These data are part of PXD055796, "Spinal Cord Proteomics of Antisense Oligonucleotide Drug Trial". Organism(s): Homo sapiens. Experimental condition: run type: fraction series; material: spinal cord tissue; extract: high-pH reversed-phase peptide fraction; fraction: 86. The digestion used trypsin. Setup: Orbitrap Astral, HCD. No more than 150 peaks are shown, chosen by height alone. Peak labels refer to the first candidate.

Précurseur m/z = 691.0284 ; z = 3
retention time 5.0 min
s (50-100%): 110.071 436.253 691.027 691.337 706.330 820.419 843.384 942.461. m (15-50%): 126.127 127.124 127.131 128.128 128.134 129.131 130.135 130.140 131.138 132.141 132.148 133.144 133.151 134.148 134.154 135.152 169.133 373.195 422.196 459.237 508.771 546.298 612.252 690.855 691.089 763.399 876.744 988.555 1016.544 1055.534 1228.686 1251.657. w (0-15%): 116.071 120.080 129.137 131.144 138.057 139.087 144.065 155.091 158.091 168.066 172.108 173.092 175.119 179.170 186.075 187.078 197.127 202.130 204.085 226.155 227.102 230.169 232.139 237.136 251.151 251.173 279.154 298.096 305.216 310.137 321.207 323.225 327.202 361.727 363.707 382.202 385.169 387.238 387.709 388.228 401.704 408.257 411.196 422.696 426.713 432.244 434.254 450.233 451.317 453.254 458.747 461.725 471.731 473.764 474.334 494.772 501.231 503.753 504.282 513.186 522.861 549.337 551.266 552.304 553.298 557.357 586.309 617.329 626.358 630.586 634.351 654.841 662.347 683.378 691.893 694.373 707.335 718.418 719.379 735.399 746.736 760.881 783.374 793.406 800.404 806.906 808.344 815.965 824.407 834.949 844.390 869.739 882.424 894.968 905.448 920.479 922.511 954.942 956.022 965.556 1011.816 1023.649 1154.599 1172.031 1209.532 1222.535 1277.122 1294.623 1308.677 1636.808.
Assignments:
- y1 +R, 175.12
- y2 +G, 232.14
- y4 +GV, 388.23
- y6 +SA, 546.30
- y7 +C(cam), 706.33
- y8 +H, 843.38
- y8^2, 422.20
- y9 +V, 942.46
- y9^2, 471.73
- y10 +L, 1055.53
- y11 +V, 1154.60
- y12 +P, 1251.66
- y13 +G, 1308.68
- y13^2, 654.84
- b1 +(tmtpro)-M, 436.25
- b3 +PE, 662.35
- b4 +T, 763.40
- b5 +G, 820.42
- b7 +PV, 1016.54
- b9 +LV, 1228.69
- b10^2 +H, 683.38
- b12^2 +C(cam)S, 806.91
- b15^2 +AGV, 920.48
- y1-17, 158.09
- y12-18^2, 617.33
- y15-18^2, 760.88
- a1, 408.26
- a3, 634.35
- a4, 735.40
- prec^3, 691.03
- int(PV-28), 169.13
- int(PV), 197.13
- int(PE), 227.10
- int(VH), 237.14
- int(HC(cam)), 298.10
- int(PETG), 385.17
- imm. H, 110.07
- tag reporter, 126.13
- tag reporter, 127.12
- tag reporter, 127.13
- tag reporter, 128.13
- tag reporter, 128.13
- tag reporter, 129.13
- tag reporter, 129.14
- tag reporter, 130.14
- tag reporter, 130.14
- tag reporter, 131.14
- tag reporter, 131.14
- tag reporter, 132.14
- tag reporter, 132.15
- tag reporter, 133.14
- tag reporter, 133.15
- tag reporter, 134.15
- tag reporter, 134.15
- tag reporter, 135.15
- y8^2 M+1, 422.70
- y7 M+1, 707.34
- y8 M+1, 844.39
Candidate: (tmtpro)-MPETGPVLVHC(cam)SAGVGR (prob. 99%)
Modifications: a TMTpro tag on the N-terminus and carbamidomethylation on C11; Formula: C82[13C]7H148N24[15N]2O26S2; Precursor error: -2.0 ppm; Explained intensity: 62%; Cleavages seen: 14 of 16; From protein: Receptor-type tyrosine-protein phosphatase gamma (PTPRG, P23470); Taxon: Homo sapiens; Neutral mass: 2070.063 Da